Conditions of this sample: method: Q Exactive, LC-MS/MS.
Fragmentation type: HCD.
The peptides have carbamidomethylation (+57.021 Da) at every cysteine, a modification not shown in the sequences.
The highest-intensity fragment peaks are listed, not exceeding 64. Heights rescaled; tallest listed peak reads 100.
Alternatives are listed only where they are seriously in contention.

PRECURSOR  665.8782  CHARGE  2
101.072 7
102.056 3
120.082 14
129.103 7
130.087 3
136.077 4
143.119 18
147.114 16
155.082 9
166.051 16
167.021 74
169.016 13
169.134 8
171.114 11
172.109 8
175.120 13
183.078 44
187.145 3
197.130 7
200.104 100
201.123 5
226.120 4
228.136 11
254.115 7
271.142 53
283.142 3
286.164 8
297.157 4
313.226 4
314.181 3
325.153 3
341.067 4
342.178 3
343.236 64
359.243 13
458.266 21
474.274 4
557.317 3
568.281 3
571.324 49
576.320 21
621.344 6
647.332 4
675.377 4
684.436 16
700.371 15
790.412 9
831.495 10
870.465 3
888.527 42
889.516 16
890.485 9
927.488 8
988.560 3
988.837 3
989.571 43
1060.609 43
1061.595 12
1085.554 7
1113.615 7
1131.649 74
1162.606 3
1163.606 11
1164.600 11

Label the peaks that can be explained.
147.114 y1 +K, 343.236 y3 +PV, 458.266 y4 +D, 684.436 y6 +LL, 831.495 y7 +F, 888.527 y8 +G, 989.571 y9 +T, 1060.609 y10 +A, 1131.649 y11 +A, 200.104 b2 +AQ, 271.142 b3 +A, 342.178 b4 +A, 129.103 y1-18, 130.087 y1-17, 557.317 y11-18(2+), 621.344 y12-18(2+), 183.078 b2-17, 254.115 b3-17, 325.153 b4-17, 172.109 a2, 169.134 int. PV-28, 197.130 int. PV, 101.072 immonium Q, 120.082 immonium F

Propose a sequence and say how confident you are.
{"AQAATGFLLDPVK": "99%"}
Likely interfering peptide: GLGLGTEGPQGTGGLEPDLAR (3+), giving 171.114 b2, 175.120 y1, 228.136 b3, 359.243 y3, 571.324 y5, 700.371 y6